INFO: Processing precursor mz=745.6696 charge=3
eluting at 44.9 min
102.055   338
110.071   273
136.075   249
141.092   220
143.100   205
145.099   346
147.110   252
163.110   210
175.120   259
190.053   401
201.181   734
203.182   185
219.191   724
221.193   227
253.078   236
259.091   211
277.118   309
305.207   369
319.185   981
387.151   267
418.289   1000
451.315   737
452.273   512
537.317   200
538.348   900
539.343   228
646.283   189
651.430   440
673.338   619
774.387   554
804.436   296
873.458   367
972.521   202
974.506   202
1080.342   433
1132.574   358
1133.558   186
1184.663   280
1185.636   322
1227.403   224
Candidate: (+42.01)-M(+15.99)EDGHC(+57.02)YEFEEVLSK(+304.21)
How sure: fairly high
Calculated mass: 2233.9814 Da; Backbone bonds with an ion: 6 of 14; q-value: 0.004; Residues the ladder does not order: E2-E8, E10-V12
Ions assigned: 451.315 -> y1 +K(+304.21) | 538.348 -> y2 +S | 651.430 -> y3 +L | 190.053 -> b1 +(+42.01)-M(+15.99) | 1080.342 -> b8 | 1227.403 -> b9 +F | 102.055 -> immonium E | 110.071 -> immonium H | 136.075 -> immonium Y

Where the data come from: This one is from Penaeus vannamei. Digestion of the proteins employed trypsin. Data were collected on Q Exactive HF.